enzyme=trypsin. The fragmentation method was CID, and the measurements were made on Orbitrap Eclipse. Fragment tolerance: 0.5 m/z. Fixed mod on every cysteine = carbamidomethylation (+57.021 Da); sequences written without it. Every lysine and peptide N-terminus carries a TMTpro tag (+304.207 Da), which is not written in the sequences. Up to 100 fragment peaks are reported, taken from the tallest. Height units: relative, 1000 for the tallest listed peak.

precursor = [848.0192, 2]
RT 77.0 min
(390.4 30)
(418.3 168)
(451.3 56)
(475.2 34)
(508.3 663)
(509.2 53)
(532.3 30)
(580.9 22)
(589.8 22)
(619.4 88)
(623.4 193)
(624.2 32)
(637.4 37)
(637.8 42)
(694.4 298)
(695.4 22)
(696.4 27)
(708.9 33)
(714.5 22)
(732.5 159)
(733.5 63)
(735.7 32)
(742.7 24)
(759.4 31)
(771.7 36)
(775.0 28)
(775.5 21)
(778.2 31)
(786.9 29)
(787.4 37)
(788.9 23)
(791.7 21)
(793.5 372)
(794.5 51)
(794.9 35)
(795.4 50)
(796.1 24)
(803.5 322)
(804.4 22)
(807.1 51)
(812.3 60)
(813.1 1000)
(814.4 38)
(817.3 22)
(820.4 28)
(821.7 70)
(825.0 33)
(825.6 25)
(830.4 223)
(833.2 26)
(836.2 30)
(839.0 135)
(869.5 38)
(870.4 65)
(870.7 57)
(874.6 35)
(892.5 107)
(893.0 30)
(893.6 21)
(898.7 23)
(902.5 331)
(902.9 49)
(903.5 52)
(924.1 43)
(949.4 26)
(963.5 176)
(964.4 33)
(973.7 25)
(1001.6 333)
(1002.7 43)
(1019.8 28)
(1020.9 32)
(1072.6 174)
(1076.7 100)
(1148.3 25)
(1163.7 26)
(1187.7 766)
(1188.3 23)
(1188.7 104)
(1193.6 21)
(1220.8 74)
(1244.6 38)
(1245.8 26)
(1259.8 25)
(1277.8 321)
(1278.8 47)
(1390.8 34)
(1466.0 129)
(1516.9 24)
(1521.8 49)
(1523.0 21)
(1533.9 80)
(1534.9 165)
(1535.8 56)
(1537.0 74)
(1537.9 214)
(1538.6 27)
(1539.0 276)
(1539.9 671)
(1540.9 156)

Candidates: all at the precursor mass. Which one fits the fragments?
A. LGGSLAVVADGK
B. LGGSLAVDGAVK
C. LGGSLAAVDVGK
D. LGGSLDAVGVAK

A, i.e. LGGSLAVVADGK. Series b and y, matched ions: 22 for A, 16 for B, 19 for C and 12 for D.

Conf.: very strong, 99%
Ion assignments: [(451.3, "y1"), (508.3, "y2"), (623.4, "y3"), (694.4, "y4"), (793.5, "y5"), (892.5, "y6"), (963.5, "y7"), (1076.7, "y8"), (1163.7, "y9"), (1220.8, "y10"), (1277.8, "y11"), (418.3, "b1"), (532.3, "b3"), (619.4, "b4"), (732.5, "b5"), (803.5, "b6"), (902.5, "b7"), (1001.6, "b8"), (1072.6, "b9"), (1187.7, "b10"), (1244.6, "b11"), (1259.8, "y11-H2O"), (714.5, "b5-H2O"), (390.4, "a1"), (839.0, "precursor-H2O++"), (509.2, "y2 M+1"), (624.2, "y3 M+1"), (695.4, "y4 M+1"), (733.5, "b5 M+1"), (794.5, "y5 M+1"), (804.4, "b6 M+1"), (964.4, "y7 M+1"), (1002.7, "b8 M+1"), (1245.8, "b11 M+1"), (1278.8, "y11 M+1")]